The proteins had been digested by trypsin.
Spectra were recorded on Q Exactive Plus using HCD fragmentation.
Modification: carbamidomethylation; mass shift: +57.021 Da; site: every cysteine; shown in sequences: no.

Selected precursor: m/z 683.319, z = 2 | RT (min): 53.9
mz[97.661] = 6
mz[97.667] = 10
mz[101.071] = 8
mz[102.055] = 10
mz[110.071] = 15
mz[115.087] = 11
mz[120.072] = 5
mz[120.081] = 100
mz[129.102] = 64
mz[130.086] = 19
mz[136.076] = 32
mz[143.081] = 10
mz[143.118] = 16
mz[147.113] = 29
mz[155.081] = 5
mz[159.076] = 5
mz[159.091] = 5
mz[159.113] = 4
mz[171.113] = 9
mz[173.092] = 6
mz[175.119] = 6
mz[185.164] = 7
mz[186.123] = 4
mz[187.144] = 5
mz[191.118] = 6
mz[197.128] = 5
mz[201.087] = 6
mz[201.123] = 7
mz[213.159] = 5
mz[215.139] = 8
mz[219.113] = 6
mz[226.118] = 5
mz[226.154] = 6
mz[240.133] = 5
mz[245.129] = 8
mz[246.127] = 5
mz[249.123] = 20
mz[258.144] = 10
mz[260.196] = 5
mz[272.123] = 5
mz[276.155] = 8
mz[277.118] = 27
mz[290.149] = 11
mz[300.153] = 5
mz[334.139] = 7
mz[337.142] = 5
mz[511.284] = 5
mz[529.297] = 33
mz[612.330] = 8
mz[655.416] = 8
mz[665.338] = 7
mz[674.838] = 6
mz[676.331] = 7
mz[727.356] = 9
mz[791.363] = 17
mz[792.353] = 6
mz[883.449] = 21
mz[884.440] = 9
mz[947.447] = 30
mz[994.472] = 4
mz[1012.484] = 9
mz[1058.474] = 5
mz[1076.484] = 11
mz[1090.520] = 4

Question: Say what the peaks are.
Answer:
y1	147.113
y2	276.155
y5	529.297
y6	676.331
y7	791.363
y9	947.447
y10	1076.484
b2	143.081
b3	290.149
y1-H2O	129.102
y1-NH3	130.086
y2-H2O	258.144
y6-CH4SO	612.330
y7-CH4SO	727.356
y9-CH4SO	883.449
y10-H2O	1058.474
a2	115.087
int GVD	272.123
int FEG	334.139
imm. E	102.055
imm. F	120.081

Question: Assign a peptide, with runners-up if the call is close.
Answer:
  AAFEGVDM[Oxidation]PGVQ[Deamidated]K: 98%